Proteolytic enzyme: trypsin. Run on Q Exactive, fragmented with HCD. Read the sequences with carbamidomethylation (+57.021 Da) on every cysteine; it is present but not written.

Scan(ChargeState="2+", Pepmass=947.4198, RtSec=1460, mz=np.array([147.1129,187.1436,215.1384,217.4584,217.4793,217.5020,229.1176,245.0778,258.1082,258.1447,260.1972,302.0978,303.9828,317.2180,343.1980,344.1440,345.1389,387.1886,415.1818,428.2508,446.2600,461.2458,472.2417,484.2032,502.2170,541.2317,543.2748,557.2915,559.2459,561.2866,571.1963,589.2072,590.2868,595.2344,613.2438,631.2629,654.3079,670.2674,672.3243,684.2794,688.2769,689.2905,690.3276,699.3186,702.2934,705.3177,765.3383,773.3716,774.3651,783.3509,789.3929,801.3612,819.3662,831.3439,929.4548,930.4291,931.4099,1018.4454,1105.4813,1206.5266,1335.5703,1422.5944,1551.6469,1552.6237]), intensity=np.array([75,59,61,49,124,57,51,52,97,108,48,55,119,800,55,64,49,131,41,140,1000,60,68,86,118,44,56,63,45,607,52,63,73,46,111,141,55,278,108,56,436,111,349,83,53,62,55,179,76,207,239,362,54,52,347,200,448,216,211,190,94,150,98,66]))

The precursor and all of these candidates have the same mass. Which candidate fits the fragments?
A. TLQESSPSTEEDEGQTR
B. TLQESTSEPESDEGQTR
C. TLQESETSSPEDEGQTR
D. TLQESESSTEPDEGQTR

TLQESETSSPEDEGQTR, listed as C.

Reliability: confident, 99%
What each peak is: a2 = 187.14 | b2 = 215.14 | internal-DEG = 302.10 | b3 = 343.20 | internal-QES = 345.14 | y4 = 461.25 | b4 = 472.24 | y5 = 590.29 | y6 = 705.32 | y15-H2O^2 = 831.34 | y8 = 931.41 | y9 = 1018.45 | y10 = 1105.48 | y11 = 1206.53 | y12 = 1335.57 | y13 = 1422.59 | y14 = 1551.65